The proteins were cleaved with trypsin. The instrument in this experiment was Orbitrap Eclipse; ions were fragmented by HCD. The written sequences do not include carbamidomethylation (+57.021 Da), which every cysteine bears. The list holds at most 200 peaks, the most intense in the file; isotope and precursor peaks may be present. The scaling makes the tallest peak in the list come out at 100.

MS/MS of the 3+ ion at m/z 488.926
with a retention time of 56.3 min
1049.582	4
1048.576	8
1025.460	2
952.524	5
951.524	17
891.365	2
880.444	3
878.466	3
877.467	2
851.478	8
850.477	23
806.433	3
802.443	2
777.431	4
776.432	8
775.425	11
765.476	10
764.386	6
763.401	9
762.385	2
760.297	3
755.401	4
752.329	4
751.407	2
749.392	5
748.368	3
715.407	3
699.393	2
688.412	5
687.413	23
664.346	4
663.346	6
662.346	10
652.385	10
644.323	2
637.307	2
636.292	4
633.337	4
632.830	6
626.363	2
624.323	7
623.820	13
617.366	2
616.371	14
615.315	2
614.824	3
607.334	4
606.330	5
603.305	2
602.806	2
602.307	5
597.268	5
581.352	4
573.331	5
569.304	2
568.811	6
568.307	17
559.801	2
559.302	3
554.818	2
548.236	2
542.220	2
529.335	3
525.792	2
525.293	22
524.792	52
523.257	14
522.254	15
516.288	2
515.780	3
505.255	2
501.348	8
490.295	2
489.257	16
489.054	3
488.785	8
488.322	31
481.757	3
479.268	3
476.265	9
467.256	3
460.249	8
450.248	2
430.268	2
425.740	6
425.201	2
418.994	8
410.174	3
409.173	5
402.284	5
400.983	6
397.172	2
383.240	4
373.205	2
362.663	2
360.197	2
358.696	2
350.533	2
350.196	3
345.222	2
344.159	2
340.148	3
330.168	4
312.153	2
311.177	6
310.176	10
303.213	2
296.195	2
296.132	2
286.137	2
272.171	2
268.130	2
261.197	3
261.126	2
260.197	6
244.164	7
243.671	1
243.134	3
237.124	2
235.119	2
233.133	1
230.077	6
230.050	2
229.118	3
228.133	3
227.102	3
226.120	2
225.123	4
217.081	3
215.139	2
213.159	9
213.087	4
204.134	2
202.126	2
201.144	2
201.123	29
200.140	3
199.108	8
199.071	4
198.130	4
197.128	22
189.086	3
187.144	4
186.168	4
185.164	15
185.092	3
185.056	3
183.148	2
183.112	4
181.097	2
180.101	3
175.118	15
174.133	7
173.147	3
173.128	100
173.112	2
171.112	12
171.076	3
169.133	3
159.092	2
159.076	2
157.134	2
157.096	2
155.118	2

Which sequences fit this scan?
SLESPTYADVVKR, probability 0.99

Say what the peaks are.
157.096: int. SP-CO, 171.112: int. PT-CO, 173.128: a2+, 174.133: a2+ iso1, 175.118: y1+, 181.097: int. PT-H2O, 183.112: b2-H2O+, 185.092: int. SP, 189.086: int. ES-CO, 199.071: int. ES-H2O, 199.108: int. PT, 201.123: b2+, 202.126: b2+ iso1, 215.139: int. LE-CO, 217.081: int. ES, 225.123: int. LE-H2O, 243.134: int. LE, 268.130: int. SPT-H2O, 286.137: int. SPT, 303.213: y2+, 312.153: b3-H2O+, 330.168: b3+, 402.284: y3+, 425.740: y7++, 467.256: y8-H2O++, 476.265: y8++, 501.348: y4+, 524.792: y9++, 525.293: y9++ iso1, 525.792: y9++ iso2, 548.236: int. PTYAD, 559.302: y10-H2O++, 559.801: y10-H2O++ iso1, 568.307: y10++, 568.811: y10++ iso1, 616.371: y5+, 623.820: y11-H2O++, 624.323: y11-H2O++ iso1, 632.830: y11++, 633.337: y11++ iso1, 687.413: y6+, 688.412: y6+ iso1, 850.477: y7+, 851.478: y7+ iso1, 951.524: y8+, 952.524: y8+ iso1, 1048.576: y9+, 1049.582: y9+ iso1

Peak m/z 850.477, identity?
Peak m/z 850.477 -> y7+: the last 7 residues (YADVVKR), charge 1+.

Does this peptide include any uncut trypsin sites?
The number of missed sites is 1: after K12.

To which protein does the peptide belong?
Protein AHNAK2 isoform X2 (Ahnak2, A0A9J7FZR3), residues 5700 to 5712; it is shared, with other genes numbering 3.

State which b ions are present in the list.
b2 and b3.